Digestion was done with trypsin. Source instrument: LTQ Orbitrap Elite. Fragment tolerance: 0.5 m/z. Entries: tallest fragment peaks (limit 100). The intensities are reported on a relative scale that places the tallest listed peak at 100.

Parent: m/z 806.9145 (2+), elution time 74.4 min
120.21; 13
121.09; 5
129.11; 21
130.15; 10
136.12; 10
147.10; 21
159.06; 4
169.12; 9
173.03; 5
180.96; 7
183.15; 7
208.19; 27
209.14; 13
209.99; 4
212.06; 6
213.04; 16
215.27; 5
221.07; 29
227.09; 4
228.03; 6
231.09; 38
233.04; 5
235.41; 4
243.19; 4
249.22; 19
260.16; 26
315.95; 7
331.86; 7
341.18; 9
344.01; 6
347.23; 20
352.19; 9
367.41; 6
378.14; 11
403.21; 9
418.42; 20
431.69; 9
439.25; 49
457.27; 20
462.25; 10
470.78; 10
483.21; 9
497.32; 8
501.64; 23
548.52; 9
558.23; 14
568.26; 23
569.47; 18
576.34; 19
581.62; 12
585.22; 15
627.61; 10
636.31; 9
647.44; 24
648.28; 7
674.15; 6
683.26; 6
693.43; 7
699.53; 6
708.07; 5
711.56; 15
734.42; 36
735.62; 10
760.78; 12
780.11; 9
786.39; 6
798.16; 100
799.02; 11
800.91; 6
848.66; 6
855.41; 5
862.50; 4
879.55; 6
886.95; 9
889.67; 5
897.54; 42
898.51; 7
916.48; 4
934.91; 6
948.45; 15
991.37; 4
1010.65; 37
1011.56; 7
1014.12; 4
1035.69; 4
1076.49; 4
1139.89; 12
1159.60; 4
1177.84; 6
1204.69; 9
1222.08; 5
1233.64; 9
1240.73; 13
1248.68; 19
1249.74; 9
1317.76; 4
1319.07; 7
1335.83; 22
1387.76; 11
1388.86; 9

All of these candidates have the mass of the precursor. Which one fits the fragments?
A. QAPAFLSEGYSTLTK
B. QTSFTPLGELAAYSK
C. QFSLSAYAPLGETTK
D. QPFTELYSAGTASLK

Best fit: D
For the b and y ions, the match counts are 3 for A, 1 for B, 3 for C and 14 for D.

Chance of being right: 0.99
Annotation: 120.21 F immonium | 129.11 y1-H2O | 136.12 Y immonium | 147.10 y1 | 208.19 b2-H2O | 243.19 y2-NH3 | 260.16 y2 | 347.23 y3 | 418.42 y4 | 457.27 b4-NH3 | 576.34 y6 | 585.22 b5-H2O | 647.44 y7 | 648.28 y7 isotope | 699.53 b6-NH3 | 734.42 y8 | 798.16 p-H2O++ | 862.50 b7-NH3 | 897.54 y9 | 898.51 y9 isotope | 948.45 b8-H2O | 1010.65 y10 | 1011.56 y10 isotope | 1076.49 b10-H2O | 1240.73 y12 | 1248.68 b12-H2O | 1249.74 b12-H2O isotope | 1387.76 y13 | 1388.86 y13 isotope